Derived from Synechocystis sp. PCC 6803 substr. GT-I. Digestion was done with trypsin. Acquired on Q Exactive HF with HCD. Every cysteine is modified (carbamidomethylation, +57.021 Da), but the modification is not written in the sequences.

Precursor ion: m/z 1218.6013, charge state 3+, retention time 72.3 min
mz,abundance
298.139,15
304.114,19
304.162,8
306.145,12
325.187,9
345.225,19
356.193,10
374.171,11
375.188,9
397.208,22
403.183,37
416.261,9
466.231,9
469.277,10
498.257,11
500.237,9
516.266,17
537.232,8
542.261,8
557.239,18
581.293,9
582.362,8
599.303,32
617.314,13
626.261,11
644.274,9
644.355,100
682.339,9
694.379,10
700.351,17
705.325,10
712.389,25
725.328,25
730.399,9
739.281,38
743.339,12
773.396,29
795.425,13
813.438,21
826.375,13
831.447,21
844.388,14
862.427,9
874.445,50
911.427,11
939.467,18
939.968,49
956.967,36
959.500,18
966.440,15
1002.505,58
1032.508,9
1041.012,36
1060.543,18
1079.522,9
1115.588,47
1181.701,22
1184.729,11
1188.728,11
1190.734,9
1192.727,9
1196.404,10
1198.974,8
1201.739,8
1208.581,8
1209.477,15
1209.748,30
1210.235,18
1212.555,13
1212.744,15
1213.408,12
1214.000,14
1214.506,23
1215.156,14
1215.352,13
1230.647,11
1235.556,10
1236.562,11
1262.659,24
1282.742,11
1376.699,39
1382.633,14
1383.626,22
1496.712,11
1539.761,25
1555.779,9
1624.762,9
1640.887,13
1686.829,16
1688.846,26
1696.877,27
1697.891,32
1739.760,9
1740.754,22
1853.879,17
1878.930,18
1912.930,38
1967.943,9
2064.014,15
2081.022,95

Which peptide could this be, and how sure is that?
STDVITLTPAEVCSVPAPEFYNFLQTEPMAGIR
Conf.: secure, 99%
Runners-up: none

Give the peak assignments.
* 345.225 = y3
* 416.261 = y4
* 644.355 = y6
* 773.396 = y7
* 874.445 = y8
* 1002.505 = y9
* 1115.588 = y10
* 1262.659 = y11
* 1376.699 = y12
* 1539.761 = y13
* 1686.829 = y14
* 1912.930 = y16
* 956.967 = y16++
* 2081.022 = y18
* 1041.012 = y18++
* 304.114 = b3
* 403.183 = b4
* 516.266 = b5
* 617.314 = b6
* 730.399 = b7
* 831.447 = b8
* 1032.508 = y18-NH3++
* 498.257 = b5-H2O
* 599.303 = b6-H2O
* 712.389 = b7-H2O
* 813.438 = b8-H2O
* 1555.779 = b15-H2O
* 375.188 = a4
* 298.139 = internal PAE
* 374.171 = internal PEF
* 397.208 = internal PAEV
* 537.232 = internal PEFY
* 542.261 = internal PAPEF
* 557.239 = internal PAEVC
* 644.274 = internal PAEVCS
* 705.325 = internal PAPEFY

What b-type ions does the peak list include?
b3, b4, b5, b6, b7 and b8.

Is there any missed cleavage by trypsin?
No, none.

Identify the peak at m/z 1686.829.
The signal at m/z 1686.829 corresponds to y14, namely the last 14 residues (FYNFLQTEPMAGIR), charge 1+.

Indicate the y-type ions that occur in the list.
y3, y4, y6, y7, y8, y9, y10, y11, y12, y13, y14, y16 and y18.